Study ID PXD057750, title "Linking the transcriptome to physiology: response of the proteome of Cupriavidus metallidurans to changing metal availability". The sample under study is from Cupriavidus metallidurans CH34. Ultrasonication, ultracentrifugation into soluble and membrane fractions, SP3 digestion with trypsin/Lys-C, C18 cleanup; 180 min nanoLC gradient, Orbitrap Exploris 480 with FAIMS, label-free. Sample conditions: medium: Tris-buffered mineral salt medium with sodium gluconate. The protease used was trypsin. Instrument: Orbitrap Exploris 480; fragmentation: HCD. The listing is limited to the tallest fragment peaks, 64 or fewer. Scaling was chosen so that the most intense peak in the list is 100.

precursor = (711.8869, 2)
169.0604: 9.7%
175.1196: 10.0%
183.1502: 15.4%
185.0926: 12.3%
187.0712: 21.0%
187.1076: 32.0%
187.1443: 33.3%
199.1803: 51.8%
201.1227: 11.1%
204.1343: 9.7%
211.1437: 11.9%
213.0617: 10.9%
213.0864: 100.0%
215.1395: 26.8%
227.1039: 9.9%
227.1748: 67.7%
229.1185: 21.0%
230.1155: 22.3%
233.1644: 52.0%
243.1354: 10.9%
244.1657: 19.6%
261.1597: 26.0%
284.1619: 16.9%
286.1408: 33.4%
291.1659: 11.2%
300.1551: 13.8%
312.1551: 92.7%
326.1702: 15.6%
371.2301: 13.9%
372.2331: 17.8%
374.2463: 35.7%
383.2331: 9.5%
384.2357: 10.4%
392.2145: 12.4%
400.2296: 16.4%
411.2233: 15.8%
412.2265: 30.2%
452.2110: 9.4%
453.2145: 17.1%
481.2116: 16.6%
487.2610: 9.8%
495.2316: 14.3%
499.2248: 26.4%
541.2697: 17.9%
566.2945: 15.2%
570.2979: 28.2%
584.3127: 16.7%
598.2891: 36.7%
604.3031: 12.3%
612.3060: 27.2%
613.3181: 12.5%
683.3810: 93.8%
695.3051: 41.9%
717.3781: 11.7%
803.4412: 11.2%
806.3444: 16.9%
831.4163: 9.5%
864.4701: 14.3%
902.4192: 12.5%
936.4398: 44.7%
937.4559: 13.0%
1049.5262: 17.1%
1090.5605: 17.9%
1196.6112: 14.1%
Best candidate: LLFILQGMDTSGK (prob. 0.99)
Mods: none; Formula: C64H107N15O19S; Calculated monoisotopic mass: 1421.7588 Da; Share of listed intensity explained: 24%; Cleavages seen: 7 of 12; Protein: Polyphosphate kinase-2-related domain-containing protein (Rmet_0152, Q1LS38); Protein positions: 60-72; Organism: Cupriavidus metallidurans; Order not fixed by the main ion series: L5-Q6, G7-D9, G12-K13
Peak assignments:
mz,ion
187.11,y2-NH3
199.18,a2
204.13,y2
227.17,b2
291.17,y3
374.25,b3
392.21,y4
695.31,y7
806.34,y8-NH3
936.44,y9
1049.53,y10
1196.61,y11